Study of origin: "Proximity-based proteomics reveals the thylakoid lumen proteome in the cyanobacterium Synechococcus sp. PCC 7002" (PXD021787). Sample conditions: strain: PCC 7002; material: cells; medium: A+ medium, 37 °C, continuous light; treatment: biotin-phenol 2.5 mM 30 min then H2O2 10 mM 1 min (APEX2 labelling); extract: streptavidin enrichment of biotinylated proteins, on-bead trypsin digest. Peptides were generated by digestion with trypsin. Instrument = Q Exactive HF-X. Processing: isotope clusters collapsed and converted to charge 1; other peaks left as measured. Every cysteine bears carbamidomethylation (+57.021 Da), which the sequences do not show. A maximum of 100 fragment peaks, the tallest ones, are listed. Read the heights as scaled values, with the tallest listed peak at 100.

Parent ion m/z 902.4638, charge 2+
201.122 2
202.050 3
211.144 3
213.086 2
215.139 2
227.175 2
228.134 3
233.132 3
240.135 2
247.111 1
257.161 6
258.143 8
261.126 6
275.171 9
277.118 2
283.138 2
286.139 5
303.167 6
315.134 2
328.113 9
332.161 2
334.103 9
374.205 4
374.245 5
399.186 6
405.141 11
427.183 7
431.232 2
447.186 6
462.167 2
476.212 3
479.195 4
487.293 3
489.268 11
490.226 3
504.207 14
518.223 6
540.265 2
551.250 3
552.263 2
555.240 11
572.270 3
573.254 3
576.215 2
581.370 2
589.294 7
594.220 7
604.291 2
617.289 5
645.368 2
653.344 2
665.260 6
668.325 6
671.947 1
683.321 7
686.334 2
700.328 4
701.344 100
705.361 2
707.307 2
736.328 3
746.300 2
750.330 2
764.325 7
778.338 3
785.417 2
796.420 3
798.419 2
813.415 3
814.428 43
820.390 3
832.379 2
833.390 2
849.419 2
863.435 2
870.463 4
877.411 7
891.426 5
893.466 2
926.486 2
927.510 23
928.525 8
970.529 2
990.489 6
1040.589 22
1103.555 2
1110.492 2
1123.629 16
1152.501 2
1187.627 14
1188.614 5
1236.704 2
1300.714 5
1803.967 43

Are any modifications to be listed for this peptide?
Yes. Modification entry: dioxidation on W4 and oxidation on M6.

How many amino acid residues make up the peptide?
Length: 15 residues.

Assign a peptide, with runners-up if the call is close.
{"VADW(+31.99)IM(+15.99)ILLPDDVQK": 0.90}

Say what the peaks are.
275.171 y2, 489.268 y4, 604.291 y5, 701.344 y6, 814.428 y7, 927.510 y8, 1040.589 y9, 1187.627 y10, 1300.714 y11, 286.139 b3, 504.207 b4, 617.289 b5, 764.325 b6, 877.411 b7, 990.489 b8, 257.161 y2-18, 796.420 y7-18, 1123.629 y10-64, 700.328 b6-64, 813.415 b7-64, 258.143 a3, 476.212 a4, 589.294 a5, 736.328 a6, 849.419 a7, 870.463 precursor-64^2+, 893.466 precursor-18^2+, 211.144 internal-LP, 213.086 internal-PD, 227.175 internal-IL, 228.134 internal-VQ, 233.132 internal-IM(+15.99)-28, 261.126 internal-IM(+15.99), 328.113 internal-PDD, 332.161 internal-W(+31.99)I, 334.103 internal-DW(+31.99), 405.141 internal-ADW(+31.99), 427.183 internal-PDDV, 447.186 internal-DW(+31.99)I, 479.195 internal-W(+31.99)IM(+15.99), 487.293 internal-IM(+15.99)IL, 518.223 internal-ADW(+31.99)I, 555.240 internal-PDDVQ, 594.220 internal-DW(+31.99)IM(+15.99)